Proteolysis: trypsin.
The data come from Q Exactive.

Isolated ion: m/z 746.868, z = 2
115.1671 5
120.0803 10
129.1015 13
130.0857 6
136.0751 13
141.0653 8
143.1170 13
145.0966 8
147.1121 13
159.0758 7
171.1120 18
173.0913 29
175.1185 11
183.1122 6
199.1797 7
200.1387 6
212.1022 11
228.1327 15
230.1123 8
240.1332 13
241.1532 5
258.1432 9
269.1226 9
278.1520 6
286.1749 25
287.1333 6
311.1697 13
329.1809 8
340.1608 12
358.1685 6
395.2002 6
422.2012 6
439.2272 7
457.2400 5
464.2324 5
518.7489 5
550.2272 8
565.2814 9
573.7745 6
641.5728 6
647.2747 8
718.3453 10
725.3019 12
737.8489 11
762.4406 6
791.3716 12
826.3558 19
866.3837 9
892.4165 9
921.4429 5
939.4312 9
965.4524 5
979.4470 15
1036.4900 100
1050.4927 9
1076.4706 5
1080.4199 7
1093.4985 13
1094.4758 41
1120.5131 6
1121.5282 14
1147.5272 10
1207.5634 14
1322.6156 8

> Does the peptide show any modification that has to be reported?
Yes, the peptide has carbamidomethylation on C9.

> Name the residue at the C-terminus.
The residue is lysine (K).

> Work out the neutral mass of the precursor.
Taking the proton mass 1.00728 off the m/z and then multiplying by 2 gives 1491.721 Da.

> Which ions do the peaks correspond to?
  129.1015 y1-H2O
  130.0857 y1-NH3
  141.0653 int(GT-H2O)
  143.1170 a2
  147.1121 y1
  159.0758 int(GT)
  171.1120 b2
  200.1387 a3
  212.1022 int(TQ-H2O)
  228.1327 b3
  230.1123 int(TQ)
  269.1226 int(GTQ-H2O)
  278.1520 y2
  287.1333 int(GTQ)
  311.1697 b4-H2O
  329.1809 b4
  358.1685 int(AGTQ)
  439.2272 b5-H2O
  457.2400 b5
  464.2324 y3
  518.7489 y8(2+)
  565.2814 y4
  573.7745 y9-H2O(2+)
  725.3019 y5
  826.3558 y6
  939.4312 y7
  1036.4900 y8
  1147.5272 y9-NH3
  1322.6156 y11

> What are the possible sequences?
VAGTQPITC(cam)TWMK - 99%

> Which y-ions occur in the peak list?
y1, y2, y3, y4, y5, y6, y7, y8 and y11.

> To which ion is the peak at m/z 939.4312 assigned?
m/z: 939.4312 | Ion: y7 | Description: the last 7 residues (ITCTWMK), charge 1+